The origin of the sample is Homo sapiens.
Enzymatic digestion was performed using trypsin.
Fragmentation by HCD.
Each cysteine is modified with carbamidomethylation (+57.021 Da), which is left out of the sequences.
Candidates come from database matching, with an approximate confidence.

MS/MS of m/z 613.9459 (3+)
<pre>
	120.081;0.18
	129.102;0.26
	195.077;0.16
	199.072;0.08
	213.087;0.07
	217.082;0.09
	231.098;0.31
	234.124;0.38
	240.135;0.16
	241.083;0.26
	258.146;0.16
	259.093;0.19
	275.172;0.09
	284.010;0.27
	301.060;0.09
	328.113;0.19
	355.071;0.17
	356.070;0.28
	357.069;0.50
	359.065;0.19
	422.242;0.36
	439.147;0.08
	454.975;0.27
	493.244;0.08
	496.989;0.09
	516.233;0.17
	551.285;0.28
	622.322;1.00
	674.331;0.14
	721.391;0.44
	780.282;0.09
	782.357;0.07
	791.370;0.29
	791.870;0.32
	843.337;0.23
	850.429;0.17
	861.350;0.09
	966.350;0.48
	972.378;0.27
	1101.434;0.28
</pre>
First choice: EESEEKEEQ[Deamidated]VAEFQK
Assignment confidence: 99%
Theoretical neutral mass: 1838.8058 Da; Matched intensity: 64%; Bond coverage: 8 of 14; Source protein: Tryptophan 2,3-dioxygenase (TDO2, P48775); Residues: 245-259; Protein's organism: Homo sapiens
Fragment assignments:
* 275.172 = y2
* 422.242 = y3
* 551.285 = y4
* 622.322 = y5
* 721.391 = y6
* 850.429 = y7
* 791.370 = y13^2
* 259.093 = b2
* 861.350 = b7
* 129.102 = y1-H2O
* 258.146 = y2-NH3
* 674.331 = y11-H2O^2
* 782.357 = y13-H2O^2
* 241.083 = b2-H2O
* 328.113 = b3-H2O
* 843.337 = b7-H2O
* 972.378 = b8-H2O
* 1101.434 = b9-H2O
* 231.098 = a2
* 199.072 = internal ES-H2O
* 217.082 = internal ES
* 516.233 = internal EEKE
* 120.081 = imm(F)
* 791.870 = y13^2 13C